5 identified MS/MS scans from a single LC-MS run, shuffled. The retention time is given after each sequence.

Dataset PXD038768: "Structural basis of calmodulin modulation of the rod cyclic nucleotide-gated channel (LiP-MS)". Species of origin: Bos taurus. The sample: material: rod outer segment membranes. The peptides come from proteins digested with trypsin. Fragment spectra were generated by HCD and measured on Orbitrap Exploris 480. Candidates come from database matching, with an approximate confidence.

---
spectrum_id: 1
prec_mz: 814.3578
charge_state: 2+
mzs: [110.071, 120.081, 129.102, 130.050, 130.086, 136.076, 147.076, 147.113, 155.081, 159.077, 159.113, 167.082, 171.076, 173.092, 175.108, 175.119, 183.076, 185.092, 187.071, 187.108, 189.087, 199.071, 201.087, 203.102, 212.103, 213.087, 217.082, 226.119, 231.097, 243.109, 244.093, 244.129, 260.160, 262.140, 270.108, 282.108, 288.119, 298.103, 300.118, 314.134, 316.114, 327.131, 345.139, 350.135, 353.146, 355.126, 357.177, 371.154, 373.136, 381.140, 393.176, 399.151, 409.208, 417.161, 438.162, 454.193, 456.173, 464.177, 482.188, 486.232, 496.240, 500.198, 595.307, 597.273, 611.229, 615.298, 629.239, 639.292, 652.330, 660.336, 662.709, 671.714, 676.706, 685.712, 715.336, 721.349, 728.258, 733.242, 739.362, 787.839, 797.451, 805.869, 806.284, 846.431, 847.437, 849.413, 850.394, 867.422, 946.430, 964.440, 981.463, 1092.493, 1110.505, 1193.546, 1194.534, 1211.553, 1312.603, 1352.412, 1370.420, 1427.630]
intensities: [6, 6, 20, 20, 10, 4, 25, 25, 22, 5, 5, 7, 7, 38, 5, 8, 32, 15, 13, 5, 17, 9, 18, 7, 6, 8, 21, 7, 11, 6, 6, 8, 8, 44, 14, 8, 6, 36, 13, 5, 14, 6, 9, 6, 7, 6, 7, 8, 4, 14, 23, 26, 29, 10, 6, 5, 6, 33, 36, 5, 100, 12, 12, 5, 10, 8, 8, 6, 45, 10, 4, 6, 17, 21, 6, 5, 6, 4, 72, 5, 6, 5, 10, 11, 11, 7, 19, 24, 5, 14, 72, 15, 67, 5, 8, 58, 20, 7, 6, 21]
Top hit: EADTTENQSGVSFDK (secure)
Annotated peaks: 496.24 -> y(4), 981.46 -> y(9), 739.36 -> y(7), 1110.51 -> y(10), 1211.55 -> y(11), 652.33 -> y(6), 262.14 -> y(2), 173.09 -> a(2), 298.10 -> b(3)-H2O, 183.08 -> b(2)-H2O, 409.21 -> y(3), 399.15 -> b(4)-H2O, 147.11 -> y(1), 867.42 -> y(8), 217.08 -> internal DT, 1427.63 -> y(13), 1312.60 -> y(12), 129.10 -> y(1)-H2O, 850.39 -> y(8)-NH3, 201.09 -> b(2), 189.09 -> internal DT-CO, 1092.49 -> y(10)-H2O, 185.09 -> internal TT-H2O, 316.11 -> b(3), 964.44 -> y(9)-NH3, 187.07 -> internal AD, 500.20 -> b(5)-H2O, 595.31 -> y(5), 231.10 -> internal TE, 130.09 -> y(1)-NH3, 417.16 -> b(4), 199.07 -> internal DT-H2O, 345.14 -> internal TEN, 629.24 -> b(6)-H2O, 1194.53 -> y(11)-NH3, 244.13 -> y(2)-H2O, 213.09 -> internal TE-H2O, 203.10 -> internal TT, 849.41 -> y(8)-H2O, 243.11 -> internal NQ, 288.12 -> a(3), 120.08 -> immonium F, 350.14 -> internal SFD, 327.13 -> internal TEN-H2O, 244.09 -> internal EN, 159.08 -> internal AD-CO, 159.11 -> internal VS-CO, 721.35 -> y(7)-H2O, 597.27 -> y(11)-H2O²⁺, 1193.55 -> y(11)-H2O, 187.11 -> internal VS, 175.11 -> internal TT-CO
Eluted at 39.8 min

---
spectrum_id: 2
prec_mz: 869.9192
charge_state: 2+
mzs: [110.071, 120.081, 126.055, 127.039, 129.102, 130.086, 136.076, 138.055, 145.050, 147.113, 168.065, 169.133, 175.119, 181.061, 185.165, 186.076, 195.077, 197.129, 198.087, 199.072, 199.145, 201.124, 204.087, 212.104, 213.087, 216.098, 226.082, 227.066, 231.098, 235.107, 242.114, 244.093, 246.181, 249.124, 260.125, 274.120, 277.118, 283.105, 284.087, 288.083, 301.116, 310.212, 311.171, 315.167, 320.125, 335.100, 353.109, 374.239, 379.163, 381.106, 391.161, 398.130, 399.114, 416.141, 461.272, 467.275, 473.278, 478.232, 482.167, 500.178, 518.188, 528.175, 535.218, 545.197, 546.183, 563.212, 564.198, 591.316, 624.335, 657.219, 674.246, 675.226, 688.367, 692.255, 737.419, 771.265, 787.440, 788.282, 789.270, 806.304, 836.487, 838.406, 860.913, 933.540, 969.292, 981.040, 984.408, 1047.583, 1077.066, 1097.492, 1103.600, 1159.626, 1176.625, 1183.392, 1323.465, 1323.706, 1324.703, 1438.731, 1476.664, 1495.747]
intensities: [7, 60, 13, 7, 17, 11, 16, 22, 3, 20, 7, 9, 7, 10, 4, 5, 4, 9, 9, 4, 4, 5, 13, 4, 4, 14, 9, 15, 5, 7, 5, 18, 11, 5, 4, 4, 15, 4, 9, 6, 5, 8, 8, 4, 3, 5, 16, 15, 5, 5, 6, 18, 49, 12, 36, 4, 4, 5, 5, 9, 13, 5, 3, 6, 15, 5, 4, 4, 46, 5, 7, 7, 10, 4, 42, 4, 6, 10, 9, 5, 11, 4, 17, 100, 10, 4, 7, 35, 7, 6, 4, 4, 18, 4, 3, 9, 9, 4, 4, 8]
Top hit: QDGDFENPVLYSGAVK (secure)
Annotated peaks: 933.54 -> y(9), 120.08 -> immonium F, 399.11 -> b(4)-NH3, 624.34 -> y(6), 737.42 -> y(7), 461.27 -> y(5), 1047.58 -> y(10), 147.11 -> y(1), 244.09 -> b(2), 398.13 -> b(4)-H2O, 1176.63 -> y(11), 860.91 -> parent-H2O²⁺, 129.10 -> y(1)-H2O, 136.08 -> immonium Y, 374.24 -> y(4), 546.18 -> b(5)-NH3, 277.12 -> internal FE, 227.07 -> b(2)-NH3, 216.10 -> a(2), 416.14 -> b(4), 836.49 -> y(8), 130.09 -> y(1)-NH3, 246.18 -> y(2), 788.28 -> b(7)-H2O, 789.27 -> b(7)-NH3, 1324.70 -> y(12)+i, 1323.71 -> y(12), 284.09 -> b(3)-NH3, 226.08 -> b(2)-H2O, 169.13 -> internal PV-CO, 197.13 -> internal PV, 310.21 -> internal PVL, 1495.75 -> y(14), 311.17 -> internal NPV, 675.23 -> b(6)-NH3, 674.25 -> b(6)-H2O, 984.41 -> b(9)-H2O, 288.08 -> internal DGD, 391.16 -> internal FEN, 545.20 -> b(5)-H2O, 1097.49 -> b(10)-H2O, 301.12 -> b(3), 249.12 -> internal FE-CO, 379.16 -> internal YSGA, 563.21 -> b(5), 315.17 -> internal SGAV, 212.10 -> internal NP, 467.28 -> y(9)²⁺, 473.28 -> internal PVLY, 283.11 -> b(3)-H2O, 692.26 -> b(6), 1438.73 -> y(13), 320.13 -> internal GDF, 535.22 -> a(5)
Eluted at 83.0 min

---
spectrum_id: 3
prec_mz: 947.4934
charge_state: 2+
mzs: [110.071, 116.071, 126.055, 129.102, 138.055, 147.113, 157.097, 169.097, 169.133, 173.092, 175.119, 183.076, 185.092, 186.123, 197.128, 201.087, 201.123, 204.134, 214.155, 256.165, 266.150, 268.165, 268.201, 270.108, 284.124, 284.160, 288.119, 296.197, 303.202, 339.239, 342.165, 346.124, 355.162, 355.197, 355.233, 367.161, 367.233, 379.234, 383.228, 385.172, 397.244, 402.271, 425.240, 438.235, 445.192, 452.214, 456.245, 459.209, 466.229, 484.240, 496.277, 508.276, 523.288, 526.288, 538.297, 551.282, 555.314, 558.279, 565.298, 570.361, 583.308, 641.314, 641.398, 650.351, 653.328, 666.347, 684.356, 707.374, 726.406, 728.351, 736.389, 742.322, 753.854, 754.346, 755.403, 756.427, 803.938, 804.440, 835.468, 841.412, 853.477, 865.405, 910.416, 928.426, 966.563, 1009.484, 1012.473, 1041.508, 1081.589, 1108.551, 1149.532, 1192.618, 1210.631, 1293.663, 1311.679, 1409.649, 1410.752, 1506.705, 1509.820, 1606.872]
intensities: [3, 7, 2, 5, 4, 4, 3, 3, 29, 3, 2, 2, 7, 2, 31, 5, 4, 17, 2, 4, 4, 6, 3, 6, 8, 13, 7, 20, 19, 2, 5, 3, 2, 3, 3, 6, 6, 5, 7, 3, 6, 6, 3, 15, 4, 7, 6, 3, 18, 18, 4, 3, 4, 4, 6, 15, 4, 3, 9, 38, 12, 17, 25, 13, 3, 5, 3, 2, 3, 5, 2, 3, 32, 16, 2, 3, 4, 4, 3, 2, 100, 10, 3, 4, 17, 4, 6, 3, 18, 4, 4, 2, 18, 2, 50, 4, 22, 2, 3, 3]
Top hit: EASPVVTEDIPDAPAVVGK (secure)
Annotated peaks: 853.48 -> y(9), 1311.68 -> y(13), 570.36 -> y(6), 197.13 -> internal PV, 169.13 -> internal PV-CO, 641.40 -> y(7), 1410.75 -> y(14), 296.20 -> internal PVV, 303.20 -> y(3), 484.24 -> b(5), 1210.63 -> y(12), 466.23 -> b(5)-H2O, 1081.59 -> y(11), 641.31 -> internal PVVTED, 966.56 -> y(10), 204.13 -> y(2), 551.28 -> internal PDAPAV, 284.16 -> internal SPV, 583.31 -> b(6), 565.30 -> b(6)-H2O, 284.12 -> internal PDA, 185.09 -> internal SP, 452.21 -> internal PDAPA, 383.23 -> internal SPVV, 288.12 -> b(3), 367.23 -> internal PAVV, 367.16 -> b(4)-H2O, 456.25 -> a(5), 270.11 -> b(3)-H2O, 397.24 -> internal PVVT, 268.17 -> internal PAV, 402.27 -> y(4), 201.09 -> b(2), 666.35 -> b(7)-H2O, 129.10 -> y(1)-H2O, 266.15 -> internal SPV-H2O, 804.44 -> y(16)²⁺+i, 928.43 -> b(9), 147.11 -> y(1), 803.94 -> y(16)²⁺, 445.19 -> internal VTED, 201.12 -> internal VT, 256.17 -> internal VVG, 555.31 -> a(6), 526.29 -> internal PVVTE, 756.43 -> y(8), 385.17 -> b(4), 684.36 -> b(7), 169.10 -> internal AP, 835.47 -> y(9)-H2O, 910.42 -> b(9)-H2O, 1509.82 -> y(15), 346.12 -> internal TED, 1041.51 -> b(10), 173.09 -> a(2), 157.10 -> internal VG, 355.20 -> internal ASPV, 1606.87 -> y(16), 459.21 -> internal TEDI, 1192.62 -> y(12)-H2O, 186.12 -> y(2)-H2O, 1293.66 -> y(13)-H2O, 355.16 -> internal DAPA, 183.08 -> b(2)-H2O
Eluted at 88.3 min

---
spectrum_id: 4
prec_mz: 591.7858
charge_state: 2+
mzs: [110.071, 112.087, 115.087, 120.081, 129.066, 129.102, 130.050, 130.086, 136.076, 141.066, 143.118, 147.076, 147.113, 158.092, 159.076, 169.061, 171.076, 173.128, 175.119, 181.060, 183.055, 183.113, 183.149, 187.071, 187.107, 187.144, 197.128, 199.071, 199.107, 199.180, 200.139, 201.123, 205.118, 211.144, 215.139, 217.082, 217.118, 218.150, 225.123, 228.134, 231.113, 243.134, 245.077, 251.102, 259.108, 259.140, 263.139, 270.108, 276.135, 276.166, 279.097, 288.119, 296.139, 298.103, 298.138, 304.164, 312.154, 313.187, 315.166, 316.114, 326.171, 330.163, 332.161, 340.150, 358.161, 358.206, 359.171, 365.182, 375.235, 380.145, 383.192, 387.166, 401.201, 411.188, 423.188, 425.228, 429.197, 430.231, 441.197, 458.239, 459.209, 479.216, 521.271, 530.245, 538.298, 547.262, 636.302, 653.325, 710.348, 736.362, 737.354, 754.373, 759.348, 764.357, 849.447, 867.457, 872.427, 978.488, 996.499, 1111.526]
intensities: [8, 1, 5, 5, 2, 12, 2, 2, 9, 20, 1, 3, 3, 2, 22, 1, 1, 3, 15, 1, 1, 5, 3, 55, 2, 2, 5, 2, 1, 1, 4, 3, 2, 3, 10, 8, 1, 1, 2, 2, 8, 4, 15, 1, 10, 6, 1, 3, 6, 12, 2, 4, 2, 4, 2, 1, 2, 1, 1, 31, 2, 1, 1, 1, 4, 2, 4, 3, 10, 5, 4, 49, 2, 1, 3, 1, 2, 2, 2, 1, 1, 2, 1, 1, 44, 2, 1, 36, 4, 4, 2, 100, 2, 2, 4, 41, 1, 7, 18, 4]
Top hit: ADELTDYVTR (secure)
Annotated peaks: 754.37 -> y(6), 187.07 -> b(2), 538.30 -> y(4), 867.46 -> y(7), 653.33 -> y(5), 316.11 -> b(3), 159.08 -> a(2), 996.50 -> y(8), 245.08 -> internal DE, 175.12 -> y(1), 276.17 -> y(2), 375.24 -> y(3), 215.14 -> internal LT, 136.08 -> immonium Y, 217.08 -> internal TD, 978.49 -> y(8)-H2O, 259.14 -> y(2)-NH3, 197.13 -> internal LT-H2O, 380.15 -> internal TDY, 183.11 -> internal VT-H2O, 288.12 -> a(3), 298.10 -> b(3)-H2O, 1111.53 -> y(9), 849.45 -> y(7)-H2O, 243.13 -> internal EL, 358.16 -> internal DEL, 736.36 -> y(6)-H2O, 173.13 -> internal VT-CO, 201.12 -> internal VT, 158.09 -> y(1)-NH3, 279.10 -> internal DY, 225.12 -> internal EL-H2O, 429.20 -> b(4), 312.15 -> internal LTD-H2O, 358.21 -> y(3)-NH3, 479.22 -> internal TDYV, 199.07 -> internal TD-H2O, 187.14 -> internal LT-CO, 401.20 -> a(4), 547.26 -> y(9)-H2O²⁺, 169.06 -> b(2)-H2O, 425.23 -> y(7)-H2O²⁺, 521.27 -> y(4)-NH3, 636.30 -> y(5)-NH3, 112.09 -> immonium R-NH3, 263.14 -> internal YV, 411.19 -> b(4)-H2O, 340.15 -> internal DEL-H2O, 330.16 -> internal LTD, 251.10 -> internal DY-CO, 459.21 -> internal DELT, 530.25 -> b(5)
Eluted at 62.3 min

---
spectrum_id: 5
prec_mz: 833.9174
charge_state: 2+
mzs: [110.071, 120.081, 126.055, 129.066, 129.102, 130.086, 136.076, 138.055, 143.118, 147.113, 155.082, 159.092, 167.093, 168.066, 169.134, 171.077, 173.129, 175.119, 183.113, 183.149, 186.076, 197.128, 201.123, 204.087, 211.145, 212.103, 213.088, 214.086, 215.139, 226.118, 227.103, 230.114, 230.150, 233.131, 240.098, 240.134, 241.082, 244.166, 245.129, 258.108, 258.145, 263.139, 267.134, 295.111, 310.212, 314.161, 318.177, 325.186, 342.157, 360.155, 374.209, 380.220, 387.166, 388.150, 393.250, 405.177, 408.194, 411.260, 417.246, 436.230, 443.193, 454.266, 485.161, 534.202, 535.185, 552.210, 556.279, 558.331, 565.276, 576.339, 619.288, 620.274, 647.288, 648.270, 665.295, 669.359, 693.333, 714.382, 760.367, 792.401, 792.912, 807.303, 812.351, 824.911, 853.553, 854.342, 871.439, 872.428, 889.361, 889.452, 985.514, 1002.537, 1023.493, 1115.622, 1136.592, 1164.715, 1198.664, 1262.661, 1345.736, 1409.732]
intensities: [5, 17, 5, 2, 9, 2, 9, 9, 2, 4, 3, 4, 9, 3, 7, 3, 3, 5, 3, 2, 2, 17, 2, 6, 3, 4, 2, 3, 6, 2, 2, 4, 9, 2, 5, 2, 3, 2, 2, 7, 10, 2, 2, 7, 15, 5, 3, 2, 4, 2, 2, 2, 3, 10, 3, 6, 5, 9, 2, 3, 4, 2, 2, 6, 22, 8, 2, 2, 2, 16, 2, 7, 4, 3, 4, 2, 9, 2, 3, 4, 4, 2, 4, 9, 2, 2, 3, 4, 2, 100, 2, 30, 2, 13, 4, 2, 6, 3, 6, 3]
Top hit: QEFM(+15.99)ILPVGAENFR (secure)
Annotated peaks: 889.45 -> y(8), 1002.54 -> y(9), 535.19 -> b(4)-NH3, 120.08 -> immonium F, 197.13 -> internal PV, 310.21 -> internal LPV, 1115.62 -> y(10), 388.15 -> b(3)-NH3, 824.91 -> parent-H2O²⁺, 693.33 -> y(6), 552.21 -> b(4), 258.11 -> b(2), 295.11 -> internal FM(+15.99), 169.13 -> internal PV-CO, 1198.66 -> y(11)-CH4SO, 534.20 -> b(4)-H2O, 405.18 -> b(3), 240.10 -> b(2)-H2O, 408.19 -> internal FM(+15.99)I, 175.12 -> y(1), 665.30 -> b(5), 230.11 -> a(2), 647.29 -> b(5)-H2O, 872.43 -> y(8)-NH3, 792.40 -> y(7), 1409.73 -> y(12), 211.15 -> internal LP, 760.37 -> b(6)-H2O, 1262.66 -> y(11), 387.17 -> b(3)-H2O, 436.23 -> y(3), 241.08 -> b(2)-NH3, 871.44 -> y(8)-H2O, 648.27 -> b(5)-NH3, 129.07 -> internal GA, 985.51 -> y(9)-NH3, 325.19 -> internal PVGA, 619.29 -> y(5)-NH3, 183.15 -> internal LP-CO, 374.21 -> internal M(+15.99)IL, 714.38 -> b(6)-CH4SO, 565.28 -> y(4)
Eluted at 107.9 min